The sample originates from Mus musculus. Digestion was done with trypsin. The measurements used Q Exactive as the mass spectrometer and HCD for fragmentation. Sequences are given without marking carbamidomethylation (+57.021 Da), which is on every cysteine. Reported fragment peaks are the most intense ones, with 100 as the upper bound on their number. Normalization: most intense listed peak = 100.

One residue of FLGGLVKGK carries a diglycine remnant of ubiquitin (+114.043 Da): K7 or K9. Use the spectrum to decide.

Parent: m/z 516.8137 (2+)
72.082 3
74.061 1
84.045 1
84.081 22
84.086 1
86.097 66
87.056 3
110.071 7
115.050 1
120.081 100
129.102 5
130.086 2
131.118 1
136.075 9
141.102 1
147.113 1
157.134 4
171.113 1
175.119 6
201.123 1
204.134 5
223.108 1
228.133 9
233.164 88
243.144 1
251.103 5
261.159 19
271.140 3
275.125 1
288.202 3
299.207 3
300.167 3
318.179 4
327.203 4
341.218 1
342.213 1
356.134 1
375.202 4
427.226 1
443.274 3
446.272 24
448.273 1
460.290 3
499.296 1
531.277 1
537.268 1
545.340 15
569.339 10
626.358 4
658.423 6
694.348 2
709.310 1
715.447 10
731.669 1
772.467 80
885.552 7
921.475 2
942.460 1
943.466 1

y1 at 147.113 and y2 at 204.134 can be matched with the modification on K7, but not with it on K9. It sits on K7: FLGGLVK[GG]GK.

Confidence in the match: 99%
Peak assignments:
72.082  immonium V
84.081  immonium K-NH3
86.097  immonium L/I
87.056  internal-GG-CO
115.050  internal-GG
120.081  immonium F
129.102  y1-H2O
130.086  y1-NH3
147.113  y1
171.113  internal-LG
204.134  y2
228.133  internal-LGG
233.164  a2
261.159  b2
300.167  b3-H2O
318.179  b3
327.203  internal-GGLV
341.218  internal-LGGL
342.213  internal-VK[GG]
375.202  b4
443.274  y8²⁺
446.272  y3
545.340  y4
569.339  b6-H2O
658.423  y5
715.447  y6
772.467  y7
885.552  y8